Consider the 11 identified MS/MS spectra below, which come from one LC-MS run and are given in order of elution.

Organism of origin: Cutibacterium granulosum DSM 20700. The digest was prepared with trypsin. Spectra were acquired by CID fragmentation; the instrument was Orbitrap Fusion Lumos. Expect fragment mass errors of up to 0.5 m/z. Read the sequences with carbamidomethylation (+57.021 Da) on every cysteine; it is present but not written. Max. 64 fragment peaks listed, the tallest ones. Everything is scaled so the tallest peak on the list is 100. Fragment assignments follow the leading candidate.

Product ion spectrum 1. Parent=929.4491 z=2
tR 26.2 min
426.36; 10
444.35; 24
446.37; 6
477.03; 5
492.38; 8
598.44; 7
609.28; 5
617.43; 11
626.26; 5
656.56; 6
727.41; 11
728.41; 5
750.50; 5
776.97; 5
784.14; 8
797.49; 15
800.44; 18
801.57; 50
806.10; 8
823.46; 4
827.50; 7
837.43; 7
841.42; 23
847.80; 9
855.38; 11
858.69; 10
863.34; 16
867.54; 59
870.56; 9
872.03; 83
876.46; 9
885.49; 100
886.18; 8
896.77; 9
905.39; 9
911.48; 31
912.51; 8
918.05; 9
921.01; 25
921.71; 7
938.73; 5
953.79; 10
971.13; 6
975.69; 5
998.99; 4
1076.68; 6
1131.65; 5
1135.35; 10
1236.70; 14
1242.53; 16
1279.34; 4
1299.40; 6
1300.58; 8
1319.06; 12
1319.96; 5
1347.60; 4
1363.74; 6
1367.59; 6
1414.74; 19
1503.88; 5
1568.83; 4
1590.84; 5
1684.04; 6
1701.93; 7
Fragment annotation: 444.35 = y3, 1135.35 = y9, 1363.74 = y11, 872.03 = y14(2+), 609.28 = b5, 1242.53 = b10, 1299.40 = b11, 1414.74 = b12, 426.36 = y3-H2O, 598.44 = y5-H2O, 727.41 = y6-H2O, 827.50 = y7-NH3, 477.03 = b4-H2O
Assignment: DHIENNYQVEGDLRR
How sure: 0.99
Species: Cutibacterium granulosum; Precursor neutral mass: 1856.884 Da

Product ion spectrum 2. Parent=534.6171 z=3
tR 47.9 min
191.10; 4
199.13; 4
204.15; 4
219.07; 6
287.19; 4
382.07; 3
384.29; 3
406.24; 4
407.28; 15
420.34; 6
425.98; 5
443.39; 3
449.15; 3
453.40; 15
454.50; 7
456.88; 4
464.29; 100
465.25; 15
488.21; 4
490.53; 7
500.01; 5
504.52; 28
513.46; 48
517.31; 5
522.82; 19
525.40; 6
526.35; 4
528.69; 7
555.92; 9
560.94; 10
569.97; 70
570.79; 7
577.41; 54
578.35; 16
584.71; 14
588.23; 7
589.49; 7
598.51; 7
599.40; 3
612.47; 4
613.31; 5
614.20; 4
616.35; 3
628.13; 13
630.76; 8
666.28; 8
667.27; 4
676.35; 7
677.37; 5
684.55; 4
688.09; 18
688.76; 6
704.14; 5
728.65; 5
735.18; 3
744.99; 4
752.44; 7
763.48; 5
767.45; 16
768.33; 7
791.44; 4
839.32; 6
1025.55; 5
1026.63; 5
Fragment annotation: 407.28 = y3, 464.29 = y4, 577.41 = y5, 676.35 = y6, 763.48 = y7, 425.98 = y8(2+), 752.44 = b6, 420.34 = b7(2+), 1025.55 = b9, 513.46 = b9(2+), 569.97 = b10(2+), 598.51 = b11(2+), 504.52 = b9-H2O(2+), 560.94 = b10-H2O(2+), 465.25 = y4+i, 578.35 = y5+i
Assignment: GFRVEYSSVLGPYK
How sure: 0.99
Precursor neutral mass: 1600.829 Da

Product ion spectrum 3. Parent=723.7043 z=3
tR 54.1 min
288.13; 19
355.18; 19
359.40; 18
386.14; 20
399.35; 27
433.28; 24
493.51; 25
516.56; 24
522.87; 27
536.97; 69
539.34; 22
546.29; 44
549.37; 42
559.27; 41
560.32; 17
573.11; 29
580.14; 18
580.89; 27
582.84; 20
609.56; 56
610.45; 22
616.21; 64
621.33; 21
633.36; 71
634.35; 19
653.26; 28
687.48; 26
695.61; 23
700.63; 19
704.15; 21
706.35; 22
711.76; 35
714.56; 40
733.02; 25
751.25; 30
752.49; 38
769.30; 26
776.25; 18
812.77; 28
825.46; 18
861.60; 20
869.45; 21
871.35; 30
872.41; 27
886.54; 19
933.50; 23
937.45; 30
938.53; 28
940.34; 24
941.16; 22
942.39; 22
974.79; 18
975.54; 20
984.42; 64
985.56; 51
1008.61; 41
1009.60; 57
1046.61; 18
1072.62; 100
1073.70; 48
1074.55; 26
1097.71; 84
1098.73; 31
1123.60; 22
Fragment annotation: 433.28 = y3, 546.29 = y4, 633.36 = y5, 975.54 = y8, 1072.62 = y9, 536.97 = y9(2+), 869.45 = b8, 984.42 = b9, 1097.71 = b10, 549.37 = b10(2+), 812.77 = b15(2+), 933.50 = b17(2+), 634.35 = y5+i, 1073.70 = y9+i, 1098.73 = b10+i
Assignment: HVQQSFAADLPTQLSLEER
How sure: 0.99
Species: Cutibacterium granulosum; Precursor neutral mass: 2168.091 Da

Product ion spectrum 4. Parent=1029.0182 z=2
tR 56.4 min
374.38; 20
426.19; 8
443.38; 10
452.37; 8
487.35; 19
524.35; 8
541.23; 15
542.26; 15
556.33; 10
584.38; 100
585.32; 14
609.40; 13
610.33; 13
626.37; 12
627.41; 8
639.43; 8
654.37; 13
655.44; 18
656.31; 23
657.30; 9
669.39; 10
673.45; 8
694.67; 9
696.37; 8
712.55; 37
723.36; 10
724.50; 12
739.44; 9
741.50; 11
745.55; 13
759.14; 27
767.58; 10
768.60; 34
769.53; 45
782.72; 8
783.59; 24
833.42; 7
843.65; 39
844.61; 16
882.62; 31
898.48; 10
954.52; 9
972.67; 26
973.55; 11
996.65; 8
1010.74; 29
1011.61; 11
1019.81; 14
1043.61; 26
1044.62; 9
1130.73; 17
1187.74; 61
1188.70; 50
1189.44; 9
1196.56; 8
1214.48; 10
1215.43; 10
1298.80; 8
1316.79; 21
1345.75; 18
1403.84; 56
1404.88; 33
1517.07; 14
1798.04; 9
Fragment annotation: 374.38 = y4, 487.35 = y5, 584.38 = y6, 712.55 = y7, 843.65 = y8, 972.67 = y9, 1043.61 = y10, 1130.73 = y11, 1187.74 = y12, 1316.79 = y13, 1403.84 = y14, 759.14 = y15(2+), 426.19 = b3, 541.23 = b4, 654.37 = b5, 741.50 = b6, 1214.48 = b11, 1345.75 = b12, 1298.80 = y13-H2O, 723.36 = b6-H2O, 996.65 = b9-H2O, 1196.56 = b11-H2O, 833.42 = b15-H2O(2+), 626.37 = a5, 585.32 = y6+i, 844.61 = y8+i, 973.55 = y9+i, 1044.62 = y10+i, 1188.70 = y12+i, 1404.88 = y14+i
Assignment: YVYDLSEGSAEMKPLLGGK
How sure: 0.99
Precursor neutral mass: 2056.022 Da

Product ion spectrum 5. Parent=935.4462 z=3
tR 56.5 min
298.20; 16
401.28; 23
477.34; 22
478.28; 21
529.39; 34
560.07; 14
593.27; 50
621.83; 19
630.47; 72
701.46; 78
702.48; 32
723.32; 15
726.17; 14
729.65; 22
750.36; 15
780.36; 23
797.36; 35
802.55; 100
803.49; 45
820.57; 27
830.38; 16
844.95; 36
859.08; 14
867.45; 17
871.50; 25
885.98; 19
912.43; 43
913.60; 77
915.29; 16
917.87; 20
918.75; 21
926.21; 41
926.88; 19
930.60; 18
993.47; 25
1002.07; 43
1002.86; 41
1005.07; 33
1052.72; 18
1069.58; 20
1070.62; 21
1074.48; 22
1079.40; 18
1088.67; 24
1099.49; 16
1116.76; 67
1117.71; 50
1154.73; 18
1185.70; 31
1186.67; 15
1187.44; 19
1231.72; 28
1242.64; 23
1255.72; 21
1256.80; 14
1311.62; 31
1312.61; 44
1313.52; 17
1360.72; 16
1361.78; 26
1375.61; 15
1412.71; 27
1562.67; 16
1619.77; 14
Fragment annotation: 401.28 = y3, 529.39 = y4, 630.47 = y5, 701.46 = y6, 802.55 = y7, 930.60 = y8, 1116.76 = y9, 1231.72 = y10, 1360.72 = y11, 1562.67 = y13, 1619.77 = y14, 820.57 = y21(3+), 797.36 = b7, 1185.70 = b10, 1242.64 = b11, 621.83 = b11(2+), 723.32 = b13(2+), 844.95 = b15(2+), 1002.07 = b17(2+), 1052.72 = b18(2+), 913.60 = y8-NH3, 729.65 = y12-H2O(2+), 780.36 = b7-NH3, 1311.62 = b12-H2O, 593.27 = b5-H2O or b10(2+), 702.48 = y6+i, 803.49 = y7+i, 1117.71 = y9+i, 1186.67 = b10+i
Assignment: DDDKHADKFIGSDEDWQTATQILR
How sure: 0.99
Species: Cutibacterium granulosum; Precursor neutral mass: 2803.317 Da

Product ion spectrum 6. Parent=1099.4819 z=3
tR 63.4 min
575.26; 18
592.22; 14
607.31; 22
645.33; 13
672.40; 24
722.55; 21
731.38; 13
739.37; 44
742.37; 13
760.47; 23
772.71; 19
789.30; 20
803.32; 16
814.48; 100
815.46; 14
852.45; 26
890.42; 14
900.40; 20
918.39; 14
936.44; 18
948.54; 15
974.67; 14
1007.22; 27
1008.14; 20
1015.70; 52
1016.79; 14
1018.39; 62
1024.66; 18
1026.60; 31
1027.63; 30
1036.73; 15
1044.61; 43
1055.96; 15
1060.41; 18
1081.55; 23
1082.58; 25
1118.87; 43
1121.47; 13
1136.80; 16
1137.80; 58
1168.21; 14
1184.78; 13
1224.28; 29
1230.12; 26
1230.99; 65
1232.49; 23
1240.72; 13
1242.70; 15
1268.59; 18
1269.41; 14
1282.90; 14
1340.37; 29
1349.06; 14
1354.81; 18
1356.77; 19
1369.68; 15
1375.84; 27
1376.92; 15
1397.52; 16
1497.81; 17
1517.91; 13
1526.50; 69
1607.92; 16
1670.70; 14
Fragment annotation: 592.22 = y5, 739.37 = y6, 852.45 = y7, 814.48 = y14(2+), 900.40 = y16(2+), 1015.70 = y18(2+), 1230.12 = y22(2+), 1526.50 = y27(2+), 1497.81 = b13, 575.26 = y5-NH3, 1055.96 = y28(3+) or y19-H2O(2+)
Assignment: MNPYNSMWSGVTEGDGPQEQHVIFMDNGR
How sure: 0.90
Precursor neutral mass: 3295.424 Da

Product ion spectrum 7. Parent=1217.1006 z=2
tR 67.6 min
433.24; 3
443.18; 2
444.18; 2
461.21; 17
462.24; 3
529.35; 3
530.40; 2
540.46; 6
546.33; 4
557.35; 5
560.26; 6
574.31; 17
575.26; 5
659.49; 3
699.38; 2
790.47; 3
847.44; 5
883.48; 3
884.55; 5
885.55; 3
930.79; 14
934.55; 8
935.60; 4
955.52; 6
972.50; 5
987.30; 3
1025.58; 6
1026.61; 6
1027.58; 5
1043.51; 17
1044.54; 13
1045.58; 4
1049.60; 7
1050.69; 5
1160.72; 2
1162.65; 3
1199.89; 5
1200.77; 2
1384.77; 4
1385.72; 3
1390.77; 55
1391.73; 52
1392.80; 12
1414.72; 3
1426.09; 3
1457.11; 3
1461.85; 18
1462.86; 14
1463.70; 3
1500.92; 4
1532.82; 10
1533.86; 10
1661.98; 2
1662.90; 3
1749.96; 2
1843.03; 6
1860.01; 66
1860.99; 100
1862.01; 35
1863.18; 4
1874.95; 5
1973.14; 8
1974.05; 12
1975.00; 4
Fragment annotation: 560.26 = y5, 659.49 = y6, 790.47 = y7, 847.44 = y8, 934.55 = y9, 1049.60 = y10, 1162.65 = y11, 1390.77 = y13, 1461.85 = y14, 1532.82 = y15, 1661.98 = y16, 1860.01 = y18, 930.79 = y18(2+), 987.30 = y19(2+), 574.31 = b5, 972.50 = b9, 1043.51 = b10, 1384.77 = b13, 1843.03 = y18-NH3, 557.35 = b5-NH3, 883.48 = b8-H2O, 884.55 = b8-NH3, 955.52 = b9-NH3, 1025.58 = b10-H2O, 1026.61 = b10-NH3, 433.24 = a4, 546.33 = a5, 461.21 = y4 or b4, 1973.14 = y19 or b19, 575.26 = b5+i, 885.55 = b8-NH3+i, 935.60 = y9+i, 1027.58 = b10-NH3+i, 1044.54 = b10+i, 1050.69 = y10+i, 1385.72 = b13+i, 1391.73 = y13+i, 1462.86 = y14+i, 1533.86 = y15+i, 1662.90 = y16+i
Assignment: NQAFIPTEAAPMLDSGMVVASQR
How sure: 0.99
Precursor neutral mass: 2432.187 Da

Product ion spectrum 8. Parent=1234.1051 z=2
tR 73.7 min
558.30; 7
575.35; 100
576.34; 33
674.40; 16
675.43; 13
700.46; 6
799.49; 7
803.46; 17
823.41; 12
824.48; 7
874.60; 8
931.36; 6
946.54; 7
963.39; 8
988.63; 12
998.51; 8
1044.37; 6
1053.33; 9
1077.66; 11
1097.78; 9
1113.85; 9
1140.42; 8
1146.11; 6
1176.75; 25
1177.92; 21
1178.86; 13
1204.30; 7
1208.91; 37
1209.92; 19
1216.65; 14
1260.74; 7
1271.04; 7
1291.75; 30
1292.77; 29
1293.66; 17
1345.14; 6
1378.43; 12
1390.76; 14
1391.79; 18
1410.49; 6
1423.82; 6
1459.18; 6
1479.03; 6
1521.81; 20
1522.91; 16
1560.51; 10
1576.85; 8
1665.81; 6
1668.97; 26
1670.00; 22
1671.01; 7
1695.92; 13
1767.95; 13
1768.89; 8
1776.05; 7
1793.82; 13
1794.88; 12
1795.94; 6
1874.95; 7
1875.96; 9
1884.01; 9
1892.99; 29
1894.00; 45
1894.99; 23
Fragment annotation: 575.35 = y5, 674.40 = y6, 803.46 = y7, 874.60 = y8, 988.63 = y9, 1390.76 = y13, 1521.81 = y14, 1668.97 = y15, 1767.95 = y16, 700.46 = b7, 799.49 = b8, 946.54 = b9, 1077.66 = b10, 1793.82 = b17, 1892.99 = b18, 558.30 = y5-NH3, 1576.85 = b15-NH3, 1874.95 = b18-H2O, 1875.96 = b18-NH3, 1176.75 = y11 or b11, 1291.75 = y12 or b12, 576.34 = y5+i, 1522.91 = y14+i, 1670.00 = y15+i, 1768.89 = y16+i, 1794.88 = b17+i
Assignment: LGEEGVDVFMVDSTNAEVPGFVR
How sure: 0.90
Species: Cutibacterium granulosum; Precursor neutral mass: 2466.196 Da

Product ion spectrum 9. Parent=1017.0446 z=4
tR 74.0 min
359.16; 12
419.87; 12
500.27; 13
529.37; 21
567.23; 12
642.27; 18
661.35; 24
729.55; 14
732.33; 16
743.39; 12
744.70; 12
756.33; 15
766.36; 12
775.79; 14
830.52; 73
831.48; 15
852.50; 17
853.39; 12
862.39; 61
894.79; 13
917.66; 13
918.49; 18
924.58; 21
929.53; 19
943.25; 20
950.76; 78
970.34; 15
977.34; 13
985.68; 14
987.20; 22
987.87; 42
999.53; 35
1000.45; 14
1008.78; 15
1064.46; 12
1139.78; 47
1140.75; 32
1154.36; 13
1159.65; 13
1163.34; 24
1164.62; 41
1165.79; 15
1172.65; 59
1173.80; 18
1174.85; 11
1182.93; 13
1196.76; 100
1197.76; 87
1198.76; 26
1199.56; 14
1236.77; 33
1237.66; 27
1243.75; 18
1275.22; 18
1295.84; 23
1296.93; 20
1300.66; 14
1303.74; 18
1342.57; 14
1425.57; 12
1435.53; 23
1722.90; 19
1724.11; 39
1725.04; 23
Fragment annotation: 359.16 = y3, 529.37 = y5, 729.55 = y7, 830.52 = y8, 929.53 = y9, 1139.78 = y11, 1196.76 = y12, 1295.84 = y13, 1722.90 = y17, 1435.53 = b27(2+), 1008.78 = b29(3+), 1236.77 = b36(3+), 1163.34 = b22-H2O(2+), 831.48 = y8+i, 1140.75 = y11+i, 1197.76 = y12+i, 1296.93 = y13+i
Assignment: HALAHGNPSVEPSHLLHALFTIPDNTVGPLVTSLGIDPK
How sure: 0.90
Species: Cutibacterium granulosum; Precursor neutral mass: 4064.149 Da

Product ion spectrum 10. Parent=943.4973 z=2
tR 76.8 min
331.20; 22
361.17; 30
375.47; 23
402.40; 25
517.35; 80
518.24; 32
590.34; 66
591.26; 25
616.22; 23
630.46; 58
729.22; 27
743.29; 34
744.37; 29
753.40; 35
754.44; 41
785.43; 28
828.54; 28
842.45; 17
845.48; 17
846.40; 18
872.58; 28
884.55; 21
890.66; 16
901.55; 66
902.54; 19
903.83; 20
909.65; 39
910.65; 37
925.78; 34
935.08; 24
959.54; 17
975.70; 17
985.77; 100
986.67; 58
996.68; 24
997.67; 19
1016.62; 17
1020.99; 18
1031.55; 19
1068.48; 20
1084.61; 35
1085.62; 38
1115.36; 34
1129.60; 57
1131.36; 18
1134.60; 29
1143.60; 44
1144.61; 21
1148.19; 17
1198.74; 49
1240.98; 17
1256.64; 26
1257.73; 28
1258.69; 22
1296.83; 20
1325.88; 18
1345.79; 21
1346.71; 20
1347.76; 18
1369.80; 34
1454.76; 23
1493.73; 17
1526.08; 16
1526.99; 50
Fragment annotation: 331.20 = y3, 402.40 = y4, 517.35 = y5, 630.46 = y6, 985.77 = y9, 1084.61 = y10, 1325.88 = y12, 1454.76 = y13, 361.17 = b3, 901.55 = b8, 1143.60 = b10, 1256.64 = b11, 1369.80 = b12, 785.43 = b7-NH3, 884.55 = b8-NH3, 518.24 = y5+i, 902.54 = b8+i, 986.67 = y9+i, 1144.61 = b10+i
Assignment: M(ox)NVAEQLVNQLLDAGVR
How sure: 0.99
Precursor neutral mass: 1884.980 Da

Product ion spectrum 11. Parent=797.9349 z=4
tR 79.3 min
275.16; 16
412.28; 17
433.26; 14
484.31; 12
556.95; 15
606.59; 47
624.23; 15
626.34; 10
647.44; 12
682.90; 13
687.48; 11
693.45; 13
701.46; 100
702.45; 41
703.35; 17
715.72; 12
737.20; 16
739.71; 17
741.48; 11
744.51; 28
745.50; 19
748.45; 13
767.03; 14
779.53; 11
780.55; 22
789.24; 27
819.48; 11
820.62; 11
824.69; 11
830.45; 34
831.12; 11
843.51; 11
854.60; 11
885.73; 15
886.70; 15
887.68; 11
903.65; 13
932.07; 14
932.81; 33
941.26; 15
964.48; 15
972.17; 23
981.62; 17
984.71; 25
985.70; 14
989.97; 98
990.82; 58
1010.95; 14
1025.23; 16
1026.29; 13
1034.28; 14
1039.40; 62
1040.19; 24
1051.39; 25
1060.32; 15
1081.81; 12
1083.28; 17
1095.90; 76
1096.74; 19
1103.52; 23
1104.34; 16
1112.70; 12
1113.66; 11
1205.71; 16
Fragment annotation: 647.44 = y13(2+), 789.24 = y16(2+), 903.65 = y18(2+), 932.07 = y19(2+), 989.97 = y20(2+), 1039.40 = y21(2+), 830.45 = y25(3+), 701.46 = b7, 984.71 = b10, 1112.70 = b11, 556.95 = b11(2+), 606.59 = b12(2+), 702.45 = b7+i, 985.70 = b10+i
Assignment: RGLGFGIPSVQVDGNDVLAVAAVLSAALDHAR
How sure: 0.90
Precursor neutral mass: 3187.710 Da